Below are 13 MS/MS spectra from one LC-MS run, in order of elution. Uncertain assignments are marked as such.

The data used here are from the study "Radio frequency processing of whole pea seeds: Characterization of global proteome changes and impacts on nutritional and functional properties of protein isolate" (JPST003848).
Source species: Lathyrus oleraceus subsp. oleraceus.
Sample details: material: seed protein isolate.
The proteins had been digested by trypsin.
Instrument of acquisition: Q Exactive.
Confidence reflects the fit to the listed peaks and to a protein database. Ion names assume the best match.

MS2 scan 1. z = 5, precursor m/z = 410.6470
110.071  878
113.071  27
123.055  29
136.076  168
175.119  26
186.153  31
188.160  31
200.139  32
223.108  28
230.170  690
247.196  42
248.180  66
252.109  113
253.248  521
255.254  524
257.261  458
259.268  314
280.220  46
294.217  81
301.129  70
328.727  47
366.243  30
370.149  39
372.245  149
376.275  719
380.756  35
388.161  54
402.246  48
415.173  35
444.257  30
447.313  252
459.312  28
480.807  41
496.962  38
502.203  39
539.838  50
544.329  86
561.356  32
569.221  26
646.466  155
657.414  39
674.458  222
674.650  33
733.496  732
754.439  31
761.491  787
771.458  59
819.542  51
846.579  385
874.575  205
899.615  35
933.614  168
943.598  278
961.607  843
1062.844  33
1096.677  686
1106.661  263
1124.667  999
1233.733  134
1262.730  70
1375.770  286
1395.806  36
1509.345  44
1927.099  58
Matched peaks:
ion	m/z
y(1)	376.275
y(2)	447.313
y(3)	561.356
b(1)^2	294.217
b(2)	674.458
b(3)	761.491
b(4)	874.575
b(5)	961.607
b(6)	1124.667
b(8)	1375.770
b(9)^3	496.962
y(3)-NH3	544.329
y(4)-NH3	657.414
y(5)-NH3	771.458
b(2)-H2O^2	328.727
b(3)-H2O^2	372.245
b(5)-H2O	943.598
b(6)-H2O	1106.661
a(2)	646.466
a(3)	733.496
a(4)	846.579
a(5)	933.614
a(6)	1096.677
HN internal	252.109
YH internal	301.129
SYH-H2O internal	370.149
SYH internal	388.161
YHN internal	415.173
SYHN internal	502.203
H immonium	110.071
Y immonium	136.076
tag ion	230.170
ID: (+229.16)-K(+229.16)SSISYHNINAK(+229.16)
Estimated probability: 99%
Precursor mass error: -0.0 ppm
Share of listed intensity explained: 76%
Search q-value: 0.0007
Protein's organism: Pisum sativum
Measured neutral mass: 2048.199 Da

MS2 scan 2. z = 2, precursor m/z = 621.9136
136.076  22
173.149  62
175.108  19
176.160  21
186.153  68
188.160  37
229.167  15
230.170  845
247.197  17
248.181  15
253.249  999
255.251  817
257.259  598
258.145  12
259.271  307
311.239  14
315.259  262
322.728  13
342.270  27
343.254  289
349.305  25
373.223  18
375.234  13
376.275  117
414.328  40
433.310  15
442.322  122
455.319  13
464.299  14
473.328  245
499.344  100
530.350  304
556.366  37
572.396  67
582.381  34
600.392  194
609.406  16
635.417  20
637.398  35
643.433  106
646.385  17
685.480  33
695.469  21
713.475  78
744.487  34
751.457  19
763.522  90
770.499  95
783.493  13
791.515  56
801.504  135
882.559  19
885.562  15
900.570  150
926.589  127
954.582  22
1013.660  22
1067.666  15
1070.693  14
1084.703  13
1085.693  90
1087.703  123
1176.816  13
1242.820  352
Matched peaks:
ion	m/z
y(1)	376.275
y(2)	473.328
y(3)	530.350
y(4)	643.433
y(5)	744.487
y(6)	801.504
y(7)	900.570
b(1)	343.254
b(2)	442.322
b(3)	499.344
b(4)	600.392
b(5)	713.475
b(6)	770.499
y(2)-H2O	455.319
y(6)-H2O	783.493
y(7)-H2O	882.559
b(4)-H2O	582.381
b(5)-H2O	695.469
a(1)	315.259
a(2)	414.328
a(4)	572.396
a(5)	685.480
precursor	1242.820
VGT internal	258.145
tag ion	230.170
ID: (+229.16)-IVGTLGPK(+229.16)
Estimated probability: 99%
Precursor mass error: +1.1 ppm
Share of listed intensity explained: 49%
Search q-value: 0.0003
Measured neutral mass: 1241.813 Da

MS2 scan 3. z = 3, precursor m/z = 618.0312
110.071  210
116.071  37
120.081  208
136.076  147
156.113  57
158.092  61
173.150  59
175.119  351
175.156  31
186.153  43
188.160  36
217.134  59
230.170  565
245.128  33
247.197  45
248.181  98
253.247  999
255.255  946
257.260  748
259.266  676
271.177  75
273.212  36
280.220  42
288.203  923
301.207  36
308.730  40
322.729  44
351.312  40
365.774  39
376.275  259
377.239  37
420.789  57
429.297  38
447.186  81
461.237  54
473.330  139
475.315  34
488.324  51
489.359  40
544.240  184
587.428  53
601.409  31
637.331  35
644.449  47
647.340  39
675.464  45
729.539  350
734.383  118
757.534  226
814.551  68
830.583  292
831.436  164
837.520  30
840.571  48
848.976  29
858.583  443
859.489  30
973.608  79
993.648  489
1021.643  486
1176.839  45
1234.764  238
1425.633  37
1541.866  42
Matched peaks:
ion	m/z
y(1)	175.119
y(2)	288.203
y(5)	637.331
y(6)	734.383
y(7)	831.436
b(1)	587.428
b(2)	644.449
b(2)^2	322.729
b(3)	757.534
b(4)	858.583
b(5)	1021.643
y(1)-NH3	158.092
y(2)-NH3	271.177
b(4)-H2O	840.571
b(4)-H2O^2	420.789
a(3)	729.539
a(4)	830.583
a(5)	993.648
PFSD internal	447.186
PPFSD internal	544.240
F immonium	120.081
Y immonium	136.076
tag ion	230.170
ID: (+229.16)-K(+229.16)GLTYPPFSDIR
Estimated probability: 99%
Precursor mass error: +3.1 ppm
Share of listed intensity explained: 49%
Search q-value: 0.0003
Protein's organism: Pisum sativum
Measured neutral mass: 1851.072 Da

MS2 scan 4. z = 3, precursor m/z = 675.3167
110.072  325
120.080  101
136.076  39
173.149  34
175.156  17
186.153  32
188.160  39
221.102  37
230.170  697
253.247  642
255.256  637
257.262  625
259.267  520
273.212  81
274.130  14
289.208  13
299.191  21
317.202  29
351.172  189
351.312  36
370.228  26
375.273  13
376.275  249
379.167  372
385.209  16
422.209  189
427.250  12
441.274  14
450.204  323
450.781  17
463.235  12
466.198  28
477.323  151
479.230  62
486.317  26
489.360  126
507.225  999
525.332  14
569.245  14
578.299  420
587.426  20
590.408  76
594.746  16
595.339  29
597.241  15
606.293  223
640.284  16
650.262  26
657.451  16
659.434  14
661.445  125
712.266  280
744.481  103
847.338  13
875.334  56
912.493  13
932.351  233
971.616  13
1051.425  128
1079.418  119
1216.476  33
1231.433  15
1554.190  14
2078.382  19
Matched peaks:
ion	m/z
y(1)	376.275
y(2)	477.323
y(3)	590.408
y(4)	661.445
b(1)	317.202
b(2)	466.198
b(3)	597.241
b(4)	712.266
b(5)	875.334
b(6)	932.351
b(7)	1079.418
b(8)	1216.476
y(5)-CH4SO	744.481
a(1)	289.208
a(3)	569.245
a(5)	847.338
a(7)	1051.425
H immonium	110.072
F immonium	120.080
Y immonium	136.076
tag ion	230.170
ID: [+229.1629]-SC[+45.9877]MDYGFHM[+15.9949]AITK[+229.1629]
Estimated probability: 90%
Measured neutral mass: 2022.928 Da

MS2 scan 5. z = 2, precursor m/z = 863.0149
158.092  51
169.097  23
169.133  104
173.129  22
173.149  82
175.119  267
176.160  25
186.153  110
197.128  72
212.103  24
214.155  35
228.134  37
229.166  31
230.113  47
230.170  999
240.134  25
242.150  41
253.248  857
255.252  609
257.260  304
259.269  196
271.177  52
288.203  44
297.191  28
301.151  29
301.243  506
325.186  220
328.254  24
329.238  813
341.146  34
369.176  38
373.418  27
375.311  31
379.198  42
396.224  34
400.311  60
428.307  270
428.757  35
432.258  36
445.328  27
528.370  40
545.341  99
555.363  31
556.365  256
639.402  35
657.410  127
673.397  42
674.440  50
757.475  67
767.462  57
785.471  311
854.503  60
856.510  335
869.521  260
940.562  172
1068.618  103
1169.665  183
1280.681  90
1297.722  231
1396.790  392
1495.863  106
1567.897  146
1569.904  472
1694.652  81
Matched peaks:
ion	m/z
y(1)	175.119
y(2)	288.203
y(4)	432.258
y(5)	545.341
y(6)	673.397
y(8)	869.521
y(9)	940.562
y(10)	1068.618
y(11)	1169.665
y(12)	1297.722
y(13)	1396.790
b(1)	329.238
b(2)	428.307
b(3)	556.365
b(4)	657.410
b(5)	785.471
b(6)	856.510
y(1)-NH3	158.092
y(2)-NH3	271.177
b(4)-H2O	639.402
b(5)-H2O	767.462
a(1)	301.243
a(2)	400.311
a(3)	528.370
a(5)	757.475
precursor-NH3^2	854.503
AP internal	169.097
PV-CO internal	169.133
PV internal	197.128
QT-H2O internal	212.103
QL-CO internal	214.155
VQ internal	228.134
QT internal	230.113
QL internal	242.150
TQA internal	301.151
PVQ internal	325.186
QAPV internal	396.224
tag ion	230.170
ID: (+229.16)-VVQTQAPVQLGSLR
Estimated probability: 99%
Precursor mass error: +0.3 ppm
Share of listed intensity explained: 65%
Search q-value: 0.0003
Measured neutral mass: 1724.015 Da

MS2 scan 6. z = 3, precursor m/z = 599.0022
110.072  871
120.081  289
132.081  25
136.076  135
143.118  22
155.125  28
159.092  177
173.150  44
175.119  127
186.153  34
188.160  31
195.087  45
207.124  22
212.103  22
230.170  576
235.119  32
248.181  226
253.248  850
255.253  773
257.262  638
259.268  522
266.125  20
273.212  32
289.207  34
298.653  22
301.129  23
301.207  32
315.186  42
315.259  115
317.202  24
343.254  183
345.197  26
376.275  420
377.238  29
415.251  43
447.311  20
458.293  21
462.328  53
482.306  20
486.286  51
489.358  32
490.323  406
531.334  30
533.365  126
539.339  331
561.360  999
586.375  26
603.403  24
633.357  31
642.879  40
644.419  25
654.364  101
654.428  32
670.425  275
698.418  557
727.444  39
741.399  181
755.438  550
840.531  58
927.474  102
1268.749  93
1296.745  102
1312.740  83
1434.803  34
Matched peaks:
ion	m/z
y(1)	376.275
y(2)	539.339
y(3)	654.364
y(4)	741.399
y(5)	927.474
b(1)	343.254
b(2)	490.323
b(3)	561.360
b(4)	698.418
b(5)	755.438
a(1)	315.259
a(2)	462.328
a(3)	533.365
a(4)	670.425
a(5)	727.444
HG internal	195.087
AHG internal	266.125
H immonium	110.072
F immonium	120.081
Y immonium	136.076
W immonium	159.092
tag ion	230.170
ID: (+229.16)-LFAHGIWSDYK(+229.16)
Estimated probability: 99%
Precursor mass error: -1.3 ppm
Share of listed intensity explained: 60%
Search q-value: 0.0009
Protein's organism: Pisum sativum
Measured neutral mass: 1793.985 Da

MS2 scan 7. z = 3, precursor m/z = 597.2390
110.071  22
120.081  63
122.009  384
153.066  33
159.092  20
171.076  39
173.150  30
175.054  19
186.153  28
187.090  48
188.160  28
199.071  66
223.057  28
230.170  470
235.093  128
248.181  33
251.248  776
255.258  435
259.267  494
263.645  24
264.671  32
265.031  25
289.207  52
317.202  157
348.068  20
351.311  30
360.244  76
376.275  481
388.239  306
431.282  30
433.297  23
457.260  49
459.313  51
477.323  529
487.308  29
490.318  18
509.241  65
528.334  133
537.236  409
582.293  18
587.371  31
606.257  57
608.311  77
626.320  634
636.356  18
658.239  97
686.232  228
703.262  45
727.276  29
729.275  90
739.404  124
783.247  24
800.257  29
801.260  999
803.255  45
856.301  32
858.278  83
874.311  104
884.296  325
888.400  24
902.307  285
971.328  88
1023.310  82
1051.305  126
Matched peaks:
ion	m/z
y(1)	376.275
y(2)	477.323
y(3)	626.320
y(4)	739.404
y(5)	888.400
b(1)	317.202
b(2)	388.239
b(3)	537.236
b(4)	686.232
b(5)	801.260
b(6)	902.307
b(7)	1051.305
y(2)-H2O	459.313
y(3)-H2O	608.311
b(5)-H2O	783.247
b(6)-H2O	884.296
a(1)	289.207
a(2)	360.244
a(3)	509.241
a(4)	658.239
a(6)	874.311
a(7)	1023.310
C[+45.9877]D internal	265.031
tag ion	230.170
ID: [+229.1629]-SAC[+45.9877]C[+45.9877]DTC[+45.9877]LC[+45.9877]TK[+229.1629]
Estimated probability: 90%
Measured neutral mass: 1788.695 Da

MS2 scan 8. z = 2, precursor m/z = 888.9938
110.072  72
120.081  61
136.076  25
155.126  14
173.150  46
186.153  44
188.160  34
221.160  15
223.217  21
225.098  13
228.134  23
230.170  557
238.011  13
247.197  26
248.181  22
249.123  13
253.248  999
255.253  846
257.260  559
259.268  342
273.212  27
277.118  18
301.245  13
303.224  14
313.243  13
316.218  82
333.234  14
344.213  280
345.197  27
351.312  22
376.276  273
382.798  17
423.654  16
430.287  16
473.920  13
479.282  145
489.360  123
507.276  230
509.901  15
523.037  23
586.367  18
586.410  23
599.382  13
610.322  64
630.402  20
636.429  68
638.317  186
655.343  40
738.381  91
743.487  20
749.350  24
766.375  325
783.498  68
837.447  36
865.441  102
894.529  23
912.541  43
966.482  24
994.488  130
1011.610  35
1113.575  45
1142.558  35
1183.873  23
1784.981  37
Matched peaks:
ion	m/z
y(1)	376.276
y(2)	489.360
y(3)	636.429
y(4)	783.498
y(5)	912.541
y(6)	1011.610
b(1)	344.213
b(2)	507.276
b(3)	638.317
b(4)	766.375
b(5)	865.441
b(6)	994.488
y(5)-H2O	894.529
b(4)-NH3	749.350
a(1)	316.218
a(2)	479.282
a(3)	610.322
a(4)	738.381
a(5)	837.447
F immonium	120.081
Y immonium	136.076
tag ion	230.170
ID: (+229.16)-NYMQVEFFLK(+229.16)
Estimated probability: 99%
Precursor mass error: +2.5 ppm
Share of listed intensity explained: 45%
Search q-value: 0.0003
Measured neutral mass: 1775.973 Da

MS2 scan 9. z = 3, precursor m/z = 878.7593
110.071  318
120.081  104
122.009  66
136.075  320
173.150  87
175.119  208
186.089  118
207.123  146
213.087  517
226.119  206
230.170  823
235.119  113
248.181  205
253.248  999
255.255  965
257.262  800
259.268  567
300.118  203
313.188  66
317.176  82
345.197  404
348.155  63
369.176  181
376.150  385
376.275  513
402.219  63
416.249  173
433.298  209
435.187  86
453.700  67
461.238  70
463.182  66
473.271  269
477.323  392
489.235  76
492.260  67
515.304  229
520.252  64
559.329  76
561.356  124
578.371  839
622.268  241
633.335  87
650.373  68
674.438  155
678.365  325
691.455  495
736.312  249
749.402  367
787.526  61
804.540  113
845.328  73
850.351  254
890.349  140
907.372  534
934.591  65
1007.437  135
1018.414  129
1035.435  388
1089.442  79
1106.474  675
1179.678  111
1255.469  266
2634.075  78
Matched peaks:
ion	m/z
y(1)	376.275
y(2)	477.323
y(3)	578.371
y(4)	691.455
y(5)	804.540
y(8)	1179.678
b(1)	416.249
b(2)	473.271
b(3)	622.268
b(4)	736.312
b(5)	850.351
b(6)	907.372
b(7)	1035.435
b(8)	1106.474
b(9)	1255.469
b(6)-NH3	890.349
b(7)-NH3	1018.414
b(8)-NH3	1089.442
a(7)	1007.437
SPD internal	300.118
PDY internal	376.150
SPDY internal	463.182
PDYL internal	489.235
Y immonium	136.075
tag ion	230.170
ID: [+229.1629]-WGC[+45.9877]NNGQAC[+45.9877]ISPDYLITTK[+229.1629]
Estimated probability: 70%
Alternative assignments: [+229.1629]-WGC[+45.9877]NNGQAC[+45.9877]ISPDYIITTK[+229.1629] [15%]
Leucine and isoleucine cannot be told apart here.
Measured neutral mass: 2633.256 Da

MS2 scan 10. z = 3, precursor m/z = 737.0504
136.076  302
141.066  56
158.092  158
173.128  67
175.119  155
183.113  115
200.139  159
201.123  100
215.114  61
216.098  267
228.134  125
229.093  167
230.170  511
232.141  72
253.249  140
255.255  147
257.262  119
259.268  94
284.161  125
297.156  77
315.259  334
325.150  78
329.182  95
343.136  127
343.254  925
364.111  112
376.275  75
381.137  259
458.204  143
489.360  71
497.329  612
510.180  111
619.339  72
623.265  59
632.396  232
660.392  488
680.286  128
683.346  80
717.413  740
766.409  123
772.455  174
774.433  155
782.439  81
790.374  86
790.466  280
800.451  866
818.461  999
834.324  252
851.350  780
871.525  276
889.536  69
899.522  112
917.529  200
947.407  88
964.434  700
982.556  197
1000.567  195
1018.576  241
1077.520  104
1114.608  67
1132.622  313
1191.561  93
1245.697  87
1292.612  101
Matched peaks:
ion	m/z
y(1)	175.119
y(2)	232.141
y(3)	381.137
y(4)	510.180
y(5)	623.265
y(6)	680.286
y(8)	851.350
y(9)	964.434
y(10)	1077.520
y(11)	1191.561
y(12)	1292.612
b(1)	343.254
b(3)	497.329
b(4)	660.392
b(5)	717.413
b(6)	818.461
b(7)	917.529
b(8)	1018.576
b(9)	1132.622
b(10)	1245.697
y(1)-NH3	158.092
y(2)-NH3	215.114
y(3)-NH3	364.111
y(8)-NH3	834.324
y(9)-NH3	947.407
b(6)-H2O	800.451
b(7)-H2O	899.522
b(8)-H2O	1000.567
b(9)-H2O	1114.608
a(1)	315.259
a(4)	632.396
a(6)	790.466
a(7)	889.536
TV-CO internal	173.128
TV-H2O internal	183.113
NI-CO internal	200.139
TV internal	201.123
TN internal	216.098
NI internal	228.134
NGG internal	229.093
TNI internal	329.182
Y immonium	136.076
tag ion	230.170
ID: [+229.1629]-LPGYGTVTNIINGGLEC[+45.9877]GR
Estimated probability: 90%
Measured neutral mass: 2208.129 Da

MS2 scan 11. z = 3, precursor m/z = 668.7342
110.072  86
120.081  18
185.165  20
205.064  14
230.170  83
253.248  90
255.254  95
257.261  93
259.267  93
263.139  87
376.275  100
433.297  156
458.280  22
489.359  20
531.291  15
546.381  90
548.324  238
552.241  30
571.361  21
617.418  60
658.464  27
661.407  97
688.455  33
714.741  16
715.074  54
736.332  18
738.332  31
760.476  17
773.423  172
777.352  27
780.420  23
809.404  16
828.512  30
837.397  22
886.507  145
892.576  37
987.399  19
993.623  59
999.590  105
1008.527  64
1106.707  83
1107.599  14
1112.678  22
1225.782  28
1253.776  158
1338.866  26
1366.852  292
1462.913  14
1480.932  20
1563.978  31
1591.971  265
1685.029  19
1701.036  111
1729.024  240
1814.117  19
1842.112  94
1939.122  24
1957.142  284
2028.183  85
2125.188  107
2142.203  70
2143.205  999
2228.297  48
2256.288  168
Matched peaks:
ion	m/z
y(1)	376.275
y(2)	489.359
y(3)	546.381
y(4)	617.418
y(5)	688.455
b(2)	458.280
b(3)	571.361
b(5)	773.423
b(6)	886.507
b(7)	999.590
b(8)	1112.678
y(7)-CH4SO	828.512
tag ion	230.170
ID: (+229.16)-EVLSDILLGM(+15.99)AAGLK(+229.16)
Estimated probability: 90%
Precursor mass error: +3.3 ppm
Share of listed intensity explained: 16%
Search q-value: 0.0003
Measured neutral mass: 2003.181 Da

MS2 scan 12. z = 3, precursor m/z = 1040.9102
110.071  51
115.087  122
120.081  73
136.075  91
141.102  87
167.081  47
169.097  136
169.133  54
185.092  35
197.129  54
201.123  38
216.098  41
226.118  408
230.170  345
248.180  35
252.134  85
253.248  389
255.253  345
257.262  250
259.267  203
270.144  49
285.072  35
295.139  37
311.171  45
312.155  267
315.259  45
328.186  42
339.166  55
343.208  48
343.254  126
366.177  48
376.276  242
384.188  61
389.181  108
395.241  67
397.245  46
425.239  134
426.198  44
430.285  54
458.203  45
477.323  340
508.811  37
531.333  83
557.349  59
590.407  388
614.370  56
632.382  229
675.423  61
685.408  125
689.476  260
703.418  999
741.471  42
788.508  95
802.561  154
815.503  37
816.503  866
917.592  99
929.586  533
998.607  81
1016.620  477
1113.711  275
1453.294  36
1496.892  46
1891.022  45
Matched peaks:
ion	m/z
y(1)	376.276
y(2)	477.323
y(3)	590.407
y(4)	689.476
y(5)	802.561
y(6)	917.592
y(8)	1113.711
y(12)	1496.892
b(1)	343.254
b(2)	430.285
b(3)	531.333
b(4)	632.382
b(5)	703.418
b(6)	816.503
b(7)	929.586
b(8)	1016.620
b(5)-H2O	685.408
b(8)-H2O	998.607
a(1)	315.259
a(5)	675.423
a(6)	788.508
AP-CO internal	141.102
SP-H2O internal	167.081
AP internal	169.097
PV-CO internal	169.133
SP internal	185.092
PV internal	197.129
IS internal	201.123
TN internal	216.098
PQ internal	226.118
PAT-H2O internal	252.134
PAT internal	270.144
NPV internal	311.171
PVD internal	312.155
VDL internal	328.186
PATN internal	384.188
PQY internal	389.181
PVDL internal	425.239
NPVD internal	426.198
Y immonium	136.075
tag ion	230.170
ID: [+229.1629]-LSTTAIISPQYC[+45.9877]APATNPVDLVITK[+229.1629]
Estimated probability: 90%
Protein's organism: Pisum sativum
Measured neutral mass: 3119.709 Da

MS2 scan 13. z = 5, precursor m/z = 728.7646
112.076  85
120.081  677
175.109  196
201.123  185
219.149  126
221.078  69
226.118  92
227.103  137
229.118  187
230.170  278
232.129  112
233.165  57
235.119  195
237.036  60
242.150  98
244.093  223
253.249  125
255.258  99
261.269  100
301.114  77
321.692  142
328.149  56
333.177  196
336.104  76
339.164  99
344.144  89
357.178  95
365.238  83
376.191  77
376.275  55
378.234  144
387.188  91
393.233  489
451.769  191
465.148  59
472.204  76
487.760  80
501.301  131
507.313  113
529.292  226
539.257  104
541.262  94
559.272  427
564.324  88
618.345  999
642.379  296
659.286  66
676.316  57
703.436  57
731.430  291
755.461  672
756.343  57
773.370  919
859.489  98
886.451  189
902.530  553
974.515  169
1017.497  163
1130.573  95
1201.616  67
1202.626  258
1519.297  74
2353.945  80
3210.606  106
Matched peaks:
ion	m/z
y(3)	376.191
y(4)	539.257
y(5)	676.316
y(6)	773.370
y(6)^2	387.188
y(7)	886.451
y(8)	1017.497
y(9)	1130.573
y(10)	1201.616
b(1)	393.233
b(3)	618.345
b(4)	731.430
b(5)	859.489
b(6)	974.515
b(8)	1202.626
y(5)-NH3	659.286
y(6)-NH3	756.343
a(1)	365.238
a(4)	703.436
DL-CO internal	201.123
PQ internal	226.118
DL internal	229.118
PH internal	235.119
SC[+45.9877] internal	237.036
QL internal	242.150
QD internal	244.093
NEG internal	301.114
VSC[+45.9877] internal	336.104
DLD internal	344.144
LQD internal	357.178
SC[+45.9877]VE internal	465.148
QDLD internal	472.204
F immonium	120.081
tag ion	230.170
ID: [+229.1629]-YPQLQDLDLFVSC[+45.9877]VEINEGALMLPHYNSR
Estimated probability: 90%
Measured neutral mass: 3638.787 Da